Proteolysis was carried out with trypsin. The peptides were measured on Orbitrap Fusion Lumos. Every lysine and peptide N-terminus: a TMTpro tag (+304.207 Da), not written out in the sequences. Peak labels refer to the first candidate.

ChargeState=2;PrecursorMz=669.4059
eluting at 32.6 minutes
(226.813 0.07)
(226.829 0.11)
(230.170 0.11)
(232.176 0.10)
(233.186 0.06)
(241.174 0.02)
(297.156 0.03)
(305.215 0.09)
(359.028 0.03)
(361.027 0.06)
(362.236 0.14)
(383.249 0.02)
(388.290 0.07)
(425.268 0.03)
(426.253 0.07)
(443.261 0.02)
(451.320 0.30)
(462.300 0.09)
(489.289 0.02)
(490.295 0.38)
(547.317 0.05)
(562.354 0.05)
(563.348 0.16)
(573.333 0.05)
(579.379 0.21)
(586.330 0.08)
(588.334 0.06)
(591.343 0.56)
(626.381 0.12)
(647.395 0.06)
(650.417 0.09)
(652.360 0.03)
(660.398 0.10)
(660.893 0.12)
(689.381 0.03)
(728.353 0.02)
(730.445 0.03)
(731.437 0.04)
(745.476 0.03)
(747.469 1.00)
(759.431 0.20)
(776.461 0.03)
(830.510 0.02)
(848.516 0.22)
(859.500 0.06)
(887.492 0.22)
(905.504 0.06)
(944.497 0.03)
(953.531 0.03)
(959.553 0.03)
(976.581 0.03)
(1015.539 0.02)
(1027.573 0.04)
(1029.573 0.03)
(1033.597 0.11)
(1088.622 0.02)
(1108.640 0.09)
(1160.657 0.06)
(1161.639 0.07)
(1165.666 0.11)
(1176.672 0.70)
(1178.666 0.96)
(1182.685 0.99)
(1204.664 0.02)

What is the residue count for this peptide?
The peptide has 7 residues.

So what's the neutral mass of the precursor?
1336.797 Da, calculated as (m/z − 1.00728) × 2.

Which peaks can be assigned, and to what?
451.320: y1
579.379: y2
650.417: y3
747.469: y4
848.516: y5
976.581: y6
362.236: b1
490.295: b2
591.343: b3
759.431: b5
887.492: b6
562.354: y2-NH3
730.445: y4-NH3
830.510: y5-H2O
959.553: y6-NH3
573.333: b3-H2O
462.300: a2
563.348: a3
731.437: a5
859.500: a6
660.398: parent-H2O++
660.893: parent-NH3++
297.156: int(PAQ)
305.215: whole tag

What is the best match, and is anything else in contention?
GQTPAQK
P(correct): 0.99

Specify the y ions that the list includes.
y1, y2, y3, y4, y5 and y6.

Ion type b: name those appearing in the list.
b1, b2, b3, b5 and b6.

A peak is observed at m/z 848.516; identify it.
m/z 848.516 is identified as y5, representing the last 5 residues (TPAQK), charge 1+.